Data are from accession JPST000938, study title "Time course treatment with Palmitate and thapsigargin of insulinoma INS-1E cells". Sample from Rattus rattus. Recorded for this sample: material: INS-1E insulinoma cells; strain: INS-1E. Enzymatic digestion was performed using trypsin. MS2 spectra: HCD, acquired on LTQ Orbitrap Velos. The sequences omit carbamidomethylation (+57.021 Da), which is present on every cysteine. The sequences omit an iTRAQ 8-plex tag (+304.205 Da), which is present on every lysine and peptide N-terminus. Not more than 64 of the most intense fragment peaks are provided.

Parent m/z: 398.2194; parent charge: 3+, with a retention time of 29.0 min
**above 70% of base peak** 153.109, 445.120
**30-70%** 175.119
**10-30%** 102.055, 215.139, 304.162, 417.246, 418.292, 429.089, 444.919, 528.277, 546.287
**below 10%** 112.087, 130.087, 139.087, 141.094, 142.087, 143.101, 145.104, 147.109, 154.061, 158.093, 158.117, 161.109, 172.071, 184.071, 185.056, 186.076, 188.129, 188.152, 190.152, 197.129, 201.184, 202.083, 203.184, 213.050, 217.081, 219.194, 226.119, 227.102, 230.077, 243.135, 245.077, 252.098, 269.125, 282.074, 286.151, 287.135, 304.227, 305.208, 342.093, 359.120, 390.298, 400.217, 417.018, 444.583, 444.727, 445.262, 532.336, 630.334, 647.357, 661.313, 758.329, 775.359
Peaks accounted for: 175.119 [y1 +R], 304.162 [y2 +E], 417.246 [y3 +I], 546.287 [y4 +E], 661.313 [y5 +D], 775.359 [y6 +N], 418.292 [b1 +I], 532.336 [b2 +N], 647.357 [b3 +D], 158.093 [y1-NH3], 286.151 [y2-H2O], 287.135 [y2-NH3], 400.217 [y3-NH3], 528.277 [y4-H2O], 758.329 [y6-NH3], 630.334 [b3-NH3], 390.298 [a1], 359.120 [internal NDE], 102.055 [imm(E)], 112.087 [imm(R-NH3)], 305.208 [intact tag]
Plausible peptides:
1. INDEIER (very strong, 99%)
Mods: only the fixed ones
Molecular formula: C43[13C]7H85N14[15N]O18
Calculated mass: 1191.6402 Da
Precursor mass error: -3.2 ppm
Intensity explained: 38%
Backbone bonds with an ion: 6 of 6
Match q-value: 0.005